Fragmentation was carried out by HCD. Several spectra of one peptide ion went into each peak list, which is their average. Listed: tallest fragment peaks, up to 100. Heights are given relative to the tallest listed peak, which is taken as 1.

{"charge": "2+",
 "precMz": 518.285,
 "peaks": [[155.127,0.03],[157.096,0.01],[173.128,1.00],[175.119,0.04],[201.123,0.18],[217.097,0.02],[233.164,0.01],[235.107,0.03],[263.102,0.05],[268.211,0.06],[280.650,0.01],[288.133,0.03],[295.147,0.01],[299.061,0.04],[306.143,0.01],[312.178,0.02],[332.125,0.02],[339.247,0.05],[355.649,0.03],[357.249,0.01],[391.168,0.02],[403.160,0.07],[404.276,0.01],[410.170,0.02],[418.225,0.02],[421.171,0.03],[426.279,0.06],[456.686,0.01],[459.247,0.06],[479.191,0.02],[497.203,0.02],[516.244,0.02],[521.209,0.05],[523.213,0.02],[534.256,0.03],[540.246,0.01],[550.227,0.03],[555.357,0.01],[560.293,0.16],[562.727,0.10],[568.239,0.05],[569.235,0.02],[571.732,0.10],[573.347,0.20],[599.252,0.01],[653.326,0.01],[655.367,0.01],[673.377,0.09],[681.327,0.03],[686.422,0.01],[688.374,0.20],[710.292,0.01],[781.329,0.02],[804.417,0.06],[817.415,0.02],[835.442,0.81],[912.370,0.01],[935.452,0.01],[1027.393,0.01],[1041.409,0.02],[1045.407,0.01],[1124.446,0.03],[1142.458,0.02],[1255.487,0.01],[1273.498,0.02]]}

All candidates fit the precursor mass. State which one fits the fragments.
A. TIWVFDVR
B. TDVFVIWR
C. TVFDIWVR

C. Matching b and y ions: 1 for A, 2 for B and 6 for C.

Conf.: 0.98
Marked peaks: a2+ 173.13, y6+ 835.44, y4+ 573.35, y5+ 688.37, b2+ 201.12, y7-NH3++ 459.25, FD internal 263.10, y1+ 175.12, FD-CO internal 235.11, y6++ 418.23